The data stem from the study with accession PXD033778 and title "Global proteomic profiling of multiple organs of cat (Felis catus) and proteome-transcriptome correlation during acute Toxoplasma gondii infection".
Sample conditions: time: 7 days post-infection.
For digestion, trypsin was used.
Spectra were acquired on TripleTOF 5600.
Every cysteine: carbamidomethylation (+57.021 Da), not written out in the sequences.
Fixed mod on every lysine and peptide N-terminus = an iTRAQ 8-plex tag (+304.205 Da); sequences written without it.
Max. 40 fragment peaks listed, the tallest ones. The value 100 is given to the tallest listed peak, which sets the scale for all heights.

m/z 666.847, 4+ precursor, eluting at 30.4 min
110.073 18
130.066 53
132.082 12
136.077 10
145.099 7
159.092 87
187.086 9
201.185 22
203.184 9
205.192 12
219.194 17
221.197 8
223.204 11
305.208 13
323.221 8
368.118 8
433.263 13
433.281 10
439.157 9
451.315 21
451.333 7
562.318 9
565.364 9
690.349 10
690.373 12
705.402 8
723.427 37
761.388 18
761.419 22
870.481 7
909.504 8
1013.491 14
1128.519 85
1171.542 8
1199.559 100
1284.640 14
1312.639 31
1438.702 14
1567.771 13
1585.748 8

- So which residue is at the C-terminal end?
  Lysine [K].

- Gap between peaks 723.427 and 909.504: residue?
  gap=186.077; residue=tryptophan (W); residue mass=186.079

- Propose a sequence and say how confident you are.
  * QEQAHDDAIWSVAWGTNK 99%

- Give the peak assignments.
  451.315 = y1; 565.364 = y2; 723.427 = y4; 909.504 = y5; 433.263 = b1; 562.318 = b2; 690.373 = b3; 761.419 = b4; 1013.491 = b6; 1128.519 = b7; 1199.559 = b8; 1312.639 = b9; 1585.748 = b11; 1284.640 = a9; 368.118 = int(HDD); 439.157 = int(AHDD); 110.073 = H immonium; 159.092 = W immonium

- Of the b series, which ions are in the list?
  b1, b2, b3, b4, b6, b7, b8, b9 and b11.

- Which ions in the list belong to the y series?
  y1, y2, y4 and y5.